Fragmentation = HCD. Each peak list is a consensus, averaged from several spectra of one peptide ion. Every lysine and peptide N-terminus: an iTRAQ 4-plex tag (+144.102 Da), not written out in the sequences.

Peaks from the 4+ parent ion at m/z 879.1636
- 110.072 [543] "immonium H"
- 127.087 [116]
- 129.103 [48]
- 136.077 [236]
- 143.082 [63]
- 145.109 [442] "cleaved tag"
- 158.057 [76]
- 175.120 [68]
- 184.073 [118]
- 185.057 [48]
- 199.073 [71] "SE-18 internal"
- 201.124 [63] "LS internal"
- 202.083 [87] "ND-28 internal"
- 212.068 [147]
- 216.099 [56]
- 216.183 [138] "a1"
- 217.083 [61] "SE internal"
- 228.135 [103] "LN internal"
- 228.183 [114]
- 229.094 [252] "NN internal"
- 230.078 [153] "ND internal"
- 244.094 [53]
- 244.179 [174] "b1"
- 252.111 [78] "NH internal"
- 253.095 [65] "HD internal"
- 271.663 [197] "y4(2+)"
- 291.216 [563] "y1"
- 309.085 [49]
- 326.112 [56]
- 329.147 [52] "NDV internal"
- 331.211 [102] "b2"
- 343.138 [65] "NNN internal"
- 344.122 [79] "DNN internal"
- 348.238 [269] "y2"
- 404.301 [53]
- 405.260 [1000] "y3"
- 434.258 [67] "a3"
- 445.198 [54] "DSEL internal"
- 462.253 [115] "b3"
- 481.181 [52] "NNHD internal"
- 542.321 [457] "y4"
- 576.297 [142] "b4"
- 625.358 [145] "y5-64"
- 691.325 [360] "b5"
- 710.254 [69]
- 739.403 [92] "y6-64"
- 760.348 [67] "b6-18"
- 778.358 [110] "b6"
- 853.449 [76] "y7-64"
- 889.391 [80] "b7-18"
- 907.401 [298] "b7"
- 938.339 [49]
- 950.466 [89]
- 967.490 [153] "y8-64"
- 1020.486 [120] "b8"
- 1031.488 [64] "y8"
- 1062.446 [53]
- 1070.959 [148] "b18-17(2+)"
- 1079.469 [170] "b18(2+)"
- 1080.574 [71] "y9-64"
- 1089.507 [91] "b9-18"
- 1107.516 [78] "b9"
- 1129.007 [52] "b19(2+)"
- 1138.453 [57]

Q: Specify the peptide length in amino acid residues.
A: Number of residues: 29.

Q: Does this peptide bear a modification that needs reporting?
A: Yes, it has oxidation on M25.

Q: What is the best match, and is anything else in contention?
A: VSMNDSELSLNNHDNNNDVIINNNM(ox)HGGK
Estimated confidence: 99%

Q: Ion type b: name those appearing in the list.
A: b1, b2, b3, b4, b5, b6, b7, b8, b9, b18 and b19.

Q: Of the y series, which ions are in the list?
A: y1, y2, y3, y4 and y8.

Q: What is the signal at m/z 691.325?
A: Peak at m/z 691.325, assigned b5: the first 5 residues (VSMND), charge 1+.